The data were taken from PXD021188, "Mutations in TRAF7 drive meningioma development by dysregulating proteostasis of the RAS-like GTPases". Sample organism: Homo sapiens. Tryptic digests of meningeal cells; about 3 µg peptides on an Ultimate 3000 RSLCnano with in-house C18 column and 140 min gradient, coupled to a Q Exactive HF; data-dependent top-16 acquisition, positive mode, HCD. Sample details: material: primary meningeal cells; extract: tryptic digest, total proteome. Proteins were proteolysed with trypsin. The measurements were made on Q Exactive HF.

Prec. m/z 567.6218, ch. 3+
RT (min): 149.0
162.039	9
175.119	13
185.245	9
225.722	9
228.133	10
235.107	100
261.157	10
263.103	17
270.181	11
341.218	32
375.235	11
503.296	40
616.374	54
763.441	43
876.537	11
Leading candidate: DFLTGMC(cam)LFLQSLR (99%)
Calculated monoisotopic mass: 1699.8426 Da
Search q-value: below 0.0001
Organism: Homo sapiens
Interpreted peaks:
162.039	9 ?
175.119	13 y1
185.245	9 ?
225.722	9 ?
228.133	10 ?
235.107	100 a2
261.157	10 ?
263.103	17 b2
270.181	11 ?
341.218	32 ?
375.235	11 y3
503.296	40 y4
616.374	54 y5
763.441	43 y6
876.537	11 y7